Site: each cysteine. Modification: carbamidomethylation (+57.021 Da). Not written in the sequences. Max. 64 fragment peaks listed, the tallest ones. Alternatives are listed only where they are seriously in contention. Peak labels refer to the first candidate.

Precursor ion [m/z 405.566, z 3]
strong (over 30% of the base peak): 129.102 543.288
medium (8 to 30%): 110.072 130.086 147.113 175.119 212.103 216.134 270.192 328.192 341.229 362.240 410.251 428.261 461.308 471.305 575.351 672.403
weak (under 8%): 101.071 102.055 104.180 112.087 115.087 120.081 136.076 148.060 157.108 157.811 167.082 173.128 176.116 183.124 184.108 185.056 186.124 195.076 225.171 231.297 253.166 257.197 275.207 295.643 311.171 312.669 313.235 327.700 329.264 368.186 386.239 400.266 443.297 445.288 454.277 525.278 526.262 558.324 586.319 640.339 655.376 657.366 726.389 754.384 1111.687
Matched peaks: 112.087 (immonium R-NH3), 129.102 (y1-H2O), 130.086 (y1-NH3), 147.113 (y1), 184.108 (int PN-CO), 212.103 (int PN), 216.134 (int SK), 253.166 (b2-NH3), 257.197 (y2-H2O), 270.192 (b2), 275.207 (y2), 311.171 (int PNV), 313.235 (a3), 327.700 (y6-H2O^2), 328.192 (y6-NH3^2), 341.229 (b3), 362.240 (y3), 400.266 (a4), 410.251 (b4-H2O), 428.261 (b4), 443.297 (y4-H2O), 461.308 (y4), 525.278 (b5-H2O), 526.262 (b5-NH3), 543.288 (b5), 558.324 (y5-NH3), 575.351 (y5), 640.339 (b6), 655.376 (y6-NH3), 672.403 (y6), 726.389 (a7), 754.384 (b7)
Putative peptide: RLASDPNVSKK
Assignment confidence: almost certain
Formula: C51H91N17O17
Monoisotopic mass: 1213.6779 Da
Intensity explained: 81%
Bond coverage: 9 of 10
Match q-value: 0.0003
Neutral mass: 1213.676 Da
Residues the ladder does not order: R1-L2

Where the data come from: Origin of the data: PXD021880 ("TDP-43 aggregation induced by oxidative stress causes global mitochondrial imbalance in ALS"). This sample is of Mus musculus origin. Digest: trypsin. Instrument | Q Exactive HF. Fragment m/z values are singly charged equivalents where a charge could be assigned, and as recorded otherwise.